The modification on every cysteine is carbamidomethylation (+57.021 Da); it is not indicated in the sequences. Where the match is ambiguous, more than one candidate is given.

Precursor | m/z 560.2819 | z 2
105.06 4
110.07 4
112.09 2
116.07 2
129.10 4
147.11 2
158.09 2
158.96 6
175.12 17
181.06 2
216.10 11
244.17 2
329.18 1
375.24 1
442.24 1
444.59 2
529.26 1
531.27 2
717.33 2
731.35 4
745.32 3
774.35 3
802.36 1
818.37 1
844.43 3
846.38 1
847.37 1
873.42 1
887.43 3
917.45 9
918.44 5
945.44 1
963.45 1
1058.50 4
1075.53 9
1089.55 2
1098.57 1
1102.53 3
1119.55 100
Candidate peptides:
1. SQIAHGETVR, carrying a sodium ion in place of a proton (+21.982 Da) at an undetermined site	probable, 90%
Observed mass: 1118.549 Da
Assignments: {"1119.55": "p", "175.12": "y_1", "216.10": "b_2", "917.45": "a_9", "110.07": "immonium H", "887.43": "y_8-NH3", "774.35": "y_7-NH3", "745.32": "b_7", "717.33": "a_7", "158.09": "y_1-NH3", "112.09": "immonium R-NH3", "375.24": "y_3", "846.38": "b_8", "329.18": "b_3", "945.44": "b_9"}

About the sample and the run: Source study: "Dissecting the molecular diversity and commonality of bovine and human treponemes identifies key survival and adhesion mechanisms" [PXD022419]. Sample conditions: material: cell pellet. Protease for the digest: trypsin. Tandem mass spectra were obtained on Q Exactive.